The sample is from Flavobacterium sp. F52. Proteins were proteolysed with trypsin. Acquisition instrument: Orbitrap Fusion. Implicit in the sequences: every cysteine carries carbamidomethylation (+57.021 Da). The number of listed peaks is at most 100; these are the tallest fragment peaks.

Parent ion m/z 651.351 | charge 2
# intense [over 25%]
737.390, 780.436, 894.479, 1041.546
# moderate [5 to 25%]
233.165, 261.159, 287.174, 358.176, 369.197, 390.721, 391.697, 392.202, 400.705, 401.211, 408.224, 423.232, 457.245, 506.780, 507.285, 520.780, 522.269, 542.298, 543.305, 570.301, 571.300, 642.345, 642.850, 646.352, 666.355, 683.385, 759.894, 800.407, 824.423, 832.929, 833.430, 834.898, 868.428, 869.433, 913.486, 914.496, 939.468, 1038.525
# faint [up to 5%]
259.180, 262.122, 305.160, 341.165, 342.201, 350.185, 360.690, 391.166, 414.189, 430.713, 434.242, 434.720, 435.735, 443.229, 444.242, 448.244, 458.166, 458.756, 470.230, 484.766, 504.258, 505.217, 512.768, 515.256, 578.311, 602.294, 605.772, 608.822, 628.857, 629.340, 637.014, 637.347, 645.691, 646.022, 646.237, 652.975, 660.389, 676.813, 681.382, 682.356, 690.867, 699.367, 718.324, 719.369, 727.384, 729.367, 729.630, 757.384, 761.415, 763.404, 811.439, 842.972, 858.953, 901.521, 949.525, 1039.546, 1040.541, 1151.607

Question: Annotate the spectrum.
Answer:
y3 +TFR	423.23
y4 +F	570.30
y5 +I	683.39
y6 +P	780.44
y6^2+	390.72
y7 +N	894.48
y8 +F	1041.55
b2 +FI	261.16
b3 +F	408.22
b4 +N	522.27
y2-NH3	305.16
y5-NH3	666.36
y6-NH3	763.40
y8-NH3^2+	512.77
b4-H2O	504.26
b5-NH3	602.29
a2	233.17
precursor-H2O^2+	642.35
precursor-H2O^2+ 13C	642.85

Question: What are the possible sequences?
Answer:
#1 FIFNPIFTFR: 0.99

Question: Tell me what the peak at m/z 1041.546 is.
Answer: m/z 1041.546 is assigned as y8, that is, the last 8 residues (FNPIFTFR), charge 1+.

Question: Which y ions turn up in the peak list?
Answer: y3, y4, y5, y6, y7 and y8.

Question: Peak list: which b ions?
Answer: b2, b3 and b4.

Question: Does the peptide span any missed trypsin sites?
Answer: It has none.